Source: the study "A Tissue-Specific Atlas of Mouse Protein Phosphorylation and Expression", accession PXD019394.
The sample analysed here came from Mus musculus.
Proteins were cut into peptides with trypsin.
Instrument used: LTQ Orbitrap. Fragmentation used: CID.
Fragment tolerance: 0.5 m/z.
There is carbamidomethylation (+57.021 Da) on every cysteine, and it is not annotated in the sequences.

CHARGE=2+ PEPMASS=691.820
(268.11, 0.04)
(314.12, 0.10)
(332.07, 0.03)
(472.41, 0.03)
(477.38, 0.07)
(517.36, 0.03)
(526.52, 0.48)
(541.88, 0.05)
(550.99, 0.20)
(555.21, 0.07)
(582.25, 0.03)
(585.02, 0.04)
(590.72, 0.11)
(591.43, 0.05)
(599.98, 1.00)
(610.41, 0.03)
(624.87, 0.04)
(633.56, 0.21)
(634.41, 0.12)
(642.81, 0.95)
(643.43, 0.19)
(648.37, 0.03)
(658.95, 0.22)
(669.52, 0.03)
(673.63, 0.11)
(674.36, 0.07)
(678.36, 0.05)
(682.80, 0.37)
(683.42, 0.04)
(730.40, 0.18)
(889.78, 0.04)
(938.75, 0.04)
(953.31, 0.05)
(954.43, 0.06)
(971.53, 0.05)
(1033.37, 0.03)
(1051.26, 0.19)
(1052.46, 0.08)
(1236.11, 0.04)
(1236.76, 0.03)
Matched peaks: 633.56 [y5]; 730.40 [y6]; 954.43 [y8]; 1051.26 [y9]; 526.52 [y9^2]; 599.98 [y10^2]; 648.37 [y11^2]; 332.07 [b3]; 1236.76 [b11]; 953.31 [y9-H3PO4]; 1033.37 [y9-H2O]; 477.38 [y9-H3PO4^2]; 550.99 [y10-H3PO4^2]; 590.72 [y10-H2O^2]; 314.12 [b3-H2O]; 555.21 [b6-H3PO4]; 642.81 [prec-H3PO4^2]; 682.80 [prec-H2O^2]
Candidate peptides:
1. SPFPGS[Phospho]PEQTKK (0.98)
Intensity explained: 74%; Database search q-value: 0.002; Taxon: Mus musculus; Stretches of unproven order: G5-S6, E8-K11